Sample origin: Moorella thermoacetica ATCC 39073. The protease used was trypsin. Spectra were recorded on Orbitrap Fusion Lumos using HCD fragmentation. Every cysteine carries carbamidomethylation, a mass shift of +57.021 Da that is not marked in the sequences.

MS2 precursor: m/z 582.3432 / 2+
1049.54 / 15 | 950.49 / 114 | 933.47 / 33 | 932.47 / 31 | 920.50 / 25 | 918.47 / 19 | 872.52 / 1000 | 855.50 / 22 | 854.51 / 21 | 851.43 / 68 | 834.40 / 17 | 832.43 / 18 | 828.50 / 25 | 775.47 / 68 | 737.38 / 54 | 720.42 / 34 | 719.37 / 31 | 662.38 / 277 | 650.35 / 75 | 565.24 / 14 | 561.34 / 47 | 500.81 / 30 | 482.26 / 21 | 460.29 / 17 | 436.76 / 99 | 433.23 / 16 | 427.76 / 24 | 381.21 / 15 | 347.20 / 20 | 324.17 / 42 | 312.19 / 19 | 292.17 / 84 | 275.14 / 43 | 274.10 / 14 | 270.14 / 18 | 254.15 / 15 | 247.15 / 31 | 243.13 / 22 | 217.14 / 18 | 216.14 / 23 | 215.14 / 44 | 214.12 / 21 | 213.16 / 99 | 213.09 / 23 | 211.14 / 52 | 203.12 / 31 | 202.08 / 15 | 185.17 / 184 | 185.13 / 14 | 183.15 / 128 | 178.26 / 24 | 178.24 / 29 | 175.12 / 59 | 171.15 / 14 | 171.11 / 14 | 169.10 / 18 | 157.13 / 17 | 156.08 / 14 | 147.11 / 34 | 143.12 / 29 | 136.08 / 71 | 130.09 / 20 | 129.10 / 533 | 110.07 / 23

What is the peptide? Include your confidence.
YKPITTLATR
Certainty: very strong, 99%
Could also be: none

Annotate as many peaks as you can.
136.08 imm(Y), 157.13 internal LA-28, 175.12 y1, 183.15 internal PI-28, 185.13 internal LA, 211.14 internal PI, 215.14 internal IT, 275.14 b2-17, 292.17 b2, 312.19 internal PIT, 347.20 y3, 427.76 y8-18^2, 436.76 y8^2, 460.29 y4, 500.81 y9^2, 561.34 y5, 662.38 y6, 775.47 y7, 854.51 y8-18, 855.50 y8-17, 872.52 y8